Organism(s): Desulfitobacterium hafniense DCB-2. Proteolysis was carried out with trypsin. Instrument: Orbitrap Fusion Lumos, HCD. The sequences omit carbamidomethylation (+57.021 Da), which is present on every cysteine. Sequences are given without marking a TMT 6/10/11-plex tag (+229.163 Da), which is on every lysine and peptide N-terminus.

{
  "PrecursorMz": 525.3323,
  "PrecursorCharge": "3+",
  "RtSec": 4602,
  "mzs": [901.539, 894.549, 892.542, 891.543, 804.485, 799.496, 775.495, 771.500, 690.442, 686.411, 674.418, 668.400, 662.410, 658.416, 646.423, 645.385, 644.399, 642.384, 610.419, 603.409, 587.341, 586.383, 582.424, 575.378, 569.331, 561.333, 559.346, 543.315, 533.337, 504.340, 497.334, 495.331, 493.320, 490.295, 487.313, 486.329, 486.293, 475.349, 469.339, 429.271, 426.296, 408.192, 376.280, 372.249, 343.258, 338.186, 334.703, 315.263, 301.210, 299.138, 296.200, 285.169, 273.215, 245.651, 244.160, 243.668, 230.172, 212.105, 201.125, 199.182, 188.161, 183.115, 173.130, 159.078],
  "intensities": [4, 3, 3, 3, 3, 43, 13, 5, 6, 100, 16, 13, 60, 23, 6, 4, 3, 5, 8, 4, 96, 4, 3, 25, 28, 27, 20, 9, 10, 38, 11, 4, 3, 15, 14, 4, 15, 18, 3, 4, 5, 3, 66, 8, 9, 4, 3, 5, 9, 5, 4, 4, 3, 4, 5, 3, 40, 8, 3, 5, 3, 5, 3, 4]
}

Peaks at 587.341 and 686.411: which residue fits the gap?
Observed 99.070, residue mass 99.068, matched to valine (V).

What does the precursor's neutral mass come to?
The value is 1572.975 Da, the product of (m/z − 1.00728) and 3.

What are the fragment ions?
376.280: y1 +K, 504.340: y2 +Q, 575.378: y3 +A, 662.410: y4 +S, 775.495: y5 +I, 301.210: b1 +A, 372.249: b2 +A, 429.271: b3 +G, 486.293: b4 +G, 587.341: b5 +T, 686.411: b6 +V, 799.496: b7 +L, 486.329: y2-H2O, 487.313: y2-NH3, 244.160: y2-NH3++, 644.399: y4-H2O, 645.385: y4-NH3, 569.331: b5-H2O, 668.400: b6-H2O, 273.215: a1, 559.346: a5, 658.416: a6, 771.500: a7, 159.078: internal-GT, 173.130: internal-TV-CO, 183.115: internal-TV-H2O, 201.125: internal-TV, 230.172: whole tag

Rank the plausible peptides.
AAGGTVLISAQK (0.99)